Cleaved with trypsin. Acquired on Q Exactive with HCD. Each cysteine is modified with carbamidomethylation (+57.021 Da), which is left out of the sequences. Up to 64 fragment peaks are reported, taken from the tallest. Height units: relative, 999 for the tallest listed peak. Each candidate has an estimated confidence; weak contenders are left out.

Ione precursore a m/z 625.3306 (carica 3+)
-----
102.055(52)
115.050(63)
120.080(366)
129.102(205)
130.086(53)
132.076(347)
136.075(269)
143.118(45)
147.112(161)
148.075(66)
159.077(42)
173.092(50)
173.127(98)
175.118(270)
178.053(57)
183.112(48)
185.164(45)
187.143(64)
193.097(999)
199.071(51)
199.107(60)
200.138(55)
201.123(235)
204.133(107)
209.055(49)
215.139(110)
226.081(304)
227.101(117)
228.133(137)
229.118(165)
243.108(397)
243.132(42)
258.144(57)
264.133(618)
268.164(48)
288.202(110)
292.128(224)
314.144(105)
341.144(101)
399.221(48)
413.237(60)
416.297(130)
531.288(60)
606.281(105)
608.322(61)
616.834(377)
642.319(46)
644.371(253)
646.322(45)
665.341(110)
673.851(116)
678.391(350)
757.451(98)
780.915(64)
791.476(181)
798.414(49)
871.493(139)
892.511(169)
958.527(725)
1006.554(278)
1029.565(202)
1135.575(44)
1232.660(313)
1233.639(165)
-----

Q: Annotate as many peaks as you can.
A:
175.118 → y1 +R
416.297 → y3 +IK
678.391 → y5 +FD
791.476 → y6 +I
1232.660 → y10
616.834 → y10++
673.851 → y11++ +N
780.915 → y13++ +TL
243.108 → b2 +NQ
314.144 → b3 +A
642.319 → b6 +TLN
200.138 → y3-NH3++
608.322 → y10-NH3++
665.341 → y11-NH3++
226.081 → b2-NH3
341.144 → int. NPE
102.055 → imm. E
120.080 → imm. F

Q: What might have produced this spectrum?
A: NQATLNPENTIFDIKR
Confidence in the match: secure, 99%

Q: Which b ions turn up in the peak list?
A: b2, b3 and b6.

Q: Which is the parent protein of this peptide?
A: Luminal-binding protein 2 (bip2, Q8T869, Dictyostelium discoideum), residues 85 to 100.

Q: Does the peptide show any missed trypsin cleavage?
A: Yes, 1: after K15.

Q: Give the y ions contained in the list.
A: y1, y3, y5, y6, y10, y11 and y13.